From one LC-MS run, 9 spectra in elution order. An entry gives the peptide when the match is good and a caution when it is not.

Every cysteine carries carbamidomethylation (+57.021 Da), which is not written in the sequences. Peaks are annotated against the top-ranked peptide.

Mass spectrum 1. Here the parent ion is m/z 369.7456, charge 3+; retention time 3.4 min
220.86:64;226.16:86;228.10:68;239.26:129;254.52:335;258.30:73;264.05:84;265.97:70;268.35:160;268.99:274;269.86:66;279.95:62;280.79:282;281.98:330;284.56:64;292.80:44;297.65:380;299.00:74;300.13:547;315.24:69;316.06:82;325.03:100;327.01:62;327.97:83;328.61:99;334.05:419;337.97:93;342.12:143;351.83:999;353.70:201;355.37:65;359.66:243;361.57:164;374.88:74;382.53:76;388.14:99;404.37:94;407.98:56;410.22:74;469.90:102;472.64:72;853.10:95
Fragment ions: -
Proposed peptide: unidentified
Observed mass: 1106.215 Da

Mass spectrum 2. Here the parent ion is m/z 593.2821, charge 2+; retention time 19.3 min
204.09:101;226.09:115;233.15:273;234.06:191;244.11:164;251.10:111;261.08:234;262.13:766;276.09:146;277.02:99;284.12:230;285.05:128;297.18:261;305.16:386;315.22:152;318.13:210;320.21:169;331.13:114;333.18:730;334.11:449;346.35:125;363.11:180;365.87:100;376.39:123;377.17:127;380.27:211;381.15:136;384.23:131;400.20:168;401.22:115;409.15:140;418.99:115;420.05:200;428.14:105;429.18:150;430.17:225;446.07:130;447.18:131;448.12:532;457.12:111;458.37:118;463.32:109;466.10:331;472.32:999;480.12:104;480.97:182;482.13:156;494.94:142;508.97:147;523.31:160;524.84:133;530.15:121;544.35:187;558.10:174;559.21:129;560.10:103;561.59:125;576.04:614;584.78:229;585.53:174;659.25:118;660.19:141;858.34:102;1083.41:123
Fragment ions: -
Proposed peptide: unknown
Observed mass: 1184.550 Da

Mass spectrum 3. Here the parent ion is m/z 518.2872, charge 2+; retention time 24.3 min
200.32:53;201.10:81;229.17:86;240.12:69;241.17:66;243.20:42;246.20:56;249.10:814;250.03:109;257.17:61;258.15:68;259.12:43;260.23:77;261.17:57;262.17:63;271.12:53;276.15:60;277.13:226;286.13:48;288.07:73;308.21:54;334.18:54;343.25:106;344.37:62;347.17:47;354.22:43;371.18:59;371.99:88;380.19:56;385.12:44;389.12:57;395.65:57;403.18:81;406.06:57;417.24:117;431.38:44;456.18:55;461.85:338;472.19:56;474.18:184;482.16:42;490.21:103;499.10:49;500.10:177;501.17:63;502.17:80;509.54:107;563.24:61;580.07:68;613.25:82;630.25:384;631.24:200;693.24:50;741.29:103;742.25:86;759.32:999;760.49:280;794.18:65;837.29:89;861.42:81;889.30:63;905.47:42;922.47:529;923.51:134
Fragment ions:
y2-NH3	229.17
y2	246.20
a2	249.10
b2	277.13
y3	343.25
y6++	380.19
y7++	461.85
precursor-H2O++	509.54
y5-NH3	613.25
y5	630.25
y5 M+1	631.24
b5	693.24
y6-H2O	741.29
y6	759.32
y6 M+1	760.49
a7	861.42
y7-NH3	905.47
y7	922.47
y7 M+1	923.51
Proposed peptide: LYEMRPVK
Probability correct: 95%
Bond coverage: 5 of 7
Observed mass: 1034.560 Da

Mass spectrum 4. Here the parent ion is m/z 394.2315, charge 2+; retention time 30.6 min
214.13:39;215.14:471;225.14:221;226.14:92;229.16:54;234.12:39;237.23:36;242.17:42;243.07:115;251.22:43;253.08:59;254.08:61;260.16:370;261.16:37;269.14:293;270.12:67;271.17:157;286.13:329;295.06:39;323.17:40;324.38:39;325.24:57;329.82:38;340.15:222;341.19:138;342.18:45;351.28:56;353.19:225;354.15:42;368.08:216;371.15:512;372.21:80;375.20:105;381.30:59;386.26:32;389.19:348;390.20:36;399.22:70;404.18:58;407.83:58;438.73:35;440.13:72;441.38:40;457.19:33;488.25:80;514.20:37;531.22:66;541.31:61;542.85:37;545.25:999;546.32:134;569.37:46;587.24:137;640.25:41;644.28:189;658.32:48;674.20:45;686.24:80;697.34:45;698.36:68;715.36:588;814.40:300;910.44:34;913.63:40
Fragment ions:
a2	215.14
b2-H2O	225.14
y2-H2O	242.17
b2	243.07
y2	260.16
y3-H2O or a4	371.15
y3	389.19
y3 M+1	390.20
b4	399.22
y4	488.25
y5	545.25
y5 M+1	546.32
y6	658.32
Proposed peptide: ELGVEIK
Probability correct: 90%
Bond coverage: 5 of 6
Observed mass: 786.448 Da

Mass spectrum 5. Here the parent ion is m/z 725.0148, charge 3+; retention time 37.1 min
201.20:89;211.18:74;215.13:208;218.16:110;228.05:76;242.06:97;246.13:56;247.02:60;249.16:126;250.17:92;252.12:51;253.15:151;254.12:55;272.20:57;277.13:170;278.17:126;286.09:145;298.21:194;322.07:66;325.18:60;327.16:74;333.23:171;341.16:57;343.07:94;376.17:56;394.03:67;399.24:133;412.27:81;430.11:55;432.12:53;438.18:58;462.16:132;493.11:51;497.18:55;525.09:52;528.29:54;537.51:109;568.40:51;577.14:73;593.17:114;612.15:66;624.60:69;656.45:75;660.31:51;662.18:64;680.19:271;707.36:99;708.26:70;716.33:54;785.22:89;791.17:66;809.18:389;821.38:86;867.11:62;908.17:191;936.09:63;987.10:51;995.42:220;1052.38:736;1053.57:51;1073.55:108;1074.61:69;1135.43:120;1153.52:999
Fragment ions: -
Proposed peptide: no confident match
Observed mass: 2172.023 Da

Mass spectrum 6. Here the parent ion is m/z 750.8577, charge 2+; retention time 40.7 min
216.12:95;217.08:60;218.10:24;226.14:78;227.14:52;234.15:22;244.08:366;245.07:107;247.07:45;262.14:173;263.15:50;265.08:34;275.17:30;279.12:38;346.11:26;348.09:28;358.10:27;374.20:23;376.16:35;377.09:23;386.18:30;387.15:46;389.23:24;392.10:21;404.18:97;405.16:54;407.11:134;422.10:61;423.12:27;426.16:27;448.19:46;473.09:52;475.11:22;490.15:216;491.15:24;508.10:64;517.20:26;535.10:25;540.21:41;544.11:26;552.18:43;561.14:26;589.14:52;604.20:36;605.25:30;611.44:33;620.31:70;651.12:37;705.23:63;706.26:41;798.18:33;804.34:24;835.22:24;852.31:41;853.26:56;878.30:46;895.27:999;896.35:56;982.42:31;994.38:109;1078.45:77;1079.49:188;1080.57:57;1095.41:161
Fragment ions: -
Proposed peptide: unidentified
Observed mass: 1499.701 Da

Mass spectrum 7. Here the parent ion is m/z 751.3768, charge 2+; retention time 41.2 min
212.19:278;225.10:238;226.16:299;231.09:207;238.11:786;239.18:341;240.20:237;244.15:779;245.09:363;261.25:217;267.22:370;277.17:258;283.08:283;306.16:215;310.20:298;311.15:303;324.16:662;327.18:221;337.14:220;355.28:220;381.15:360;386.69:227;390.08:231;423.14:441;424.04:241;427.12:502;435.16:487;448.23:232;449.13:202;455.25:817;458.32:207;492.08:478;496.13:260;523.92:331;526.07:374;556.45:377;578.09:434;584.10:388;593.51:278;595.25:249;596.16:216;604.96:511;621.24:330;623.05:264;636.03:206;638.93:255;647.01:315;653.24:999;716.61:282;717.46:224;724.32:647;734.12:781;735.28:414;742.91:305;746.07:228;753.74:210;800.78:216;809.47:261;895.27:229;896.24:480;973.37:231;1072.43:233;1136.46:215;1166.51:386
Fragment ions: -
Proposed peptide: not identified
Observed mass: 1500.739 Da

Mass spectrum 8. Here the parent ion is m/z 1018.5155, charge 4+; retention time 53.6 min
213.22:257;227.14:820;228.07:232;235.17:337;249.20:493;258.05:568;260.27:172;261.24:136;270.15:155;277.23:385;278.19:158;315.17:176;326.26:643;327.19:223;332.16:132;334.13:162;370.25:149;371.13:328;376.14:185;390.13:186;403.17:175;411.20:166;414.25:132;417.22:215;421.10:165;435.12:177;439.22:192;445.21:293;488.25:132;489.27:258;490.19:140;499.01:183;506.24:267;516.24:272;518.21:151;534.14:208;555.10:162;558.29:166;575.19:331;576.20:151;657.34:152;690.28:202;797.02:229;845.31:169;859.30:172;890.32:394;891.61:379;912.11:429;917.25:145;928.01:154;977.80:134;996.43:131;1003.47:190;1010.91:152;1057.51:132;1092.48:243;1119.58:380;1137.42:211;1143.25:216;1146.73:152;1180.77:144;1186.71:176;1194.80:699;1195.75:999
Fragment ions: -
Proposed peptide: no reliable match
Observed mass: 4070.033 Da

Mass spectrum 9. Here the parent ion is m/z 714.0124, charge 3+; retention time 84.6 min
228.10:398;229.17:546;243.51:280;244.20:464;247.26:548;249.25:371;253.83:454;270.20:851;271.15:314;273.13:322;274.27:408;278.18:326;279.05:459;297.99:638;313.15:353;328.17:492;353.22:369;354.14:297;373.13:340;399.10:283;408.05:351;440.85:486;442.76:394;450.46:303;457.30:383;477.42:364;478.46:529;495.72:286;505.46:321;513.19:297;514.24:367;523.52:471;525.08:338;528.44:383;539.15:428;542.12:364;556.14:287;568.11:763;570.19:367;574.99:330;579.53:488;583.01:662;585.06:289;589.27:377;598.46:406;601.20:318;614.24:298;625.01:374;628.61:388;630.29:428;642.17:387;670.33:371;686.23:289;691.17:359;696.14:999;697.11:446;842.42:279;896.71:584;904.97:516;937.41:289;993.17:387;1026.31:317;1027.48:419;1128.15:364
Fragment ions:
b9++	513.19
b10++	570.19
y17++	896.71
y19++	1027.48
Proposed peptide: SFNLDEVGYLTSSDLHGASK
Probability correct: 30%
Not ruled out: anything else, probability 70%
Observed mass: 2139.015 Da

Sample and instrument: Sample source (organism): Bacillus subtilis subsp. subtilis NCIB 3610 = ATCC 6051 = DSM 10. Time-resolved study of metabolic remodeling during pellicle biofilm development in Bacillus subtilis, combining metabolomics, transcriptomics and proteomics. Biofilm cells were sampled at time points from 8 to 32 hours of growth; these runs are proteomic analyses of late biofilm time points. Experimental condition: strain: NCIB 3610; material: pellicle biofilm cells; time: 32 h. The digestion used trypsin. Ions fragmented via HCD. Fragment tolerance: 0.5 m/z.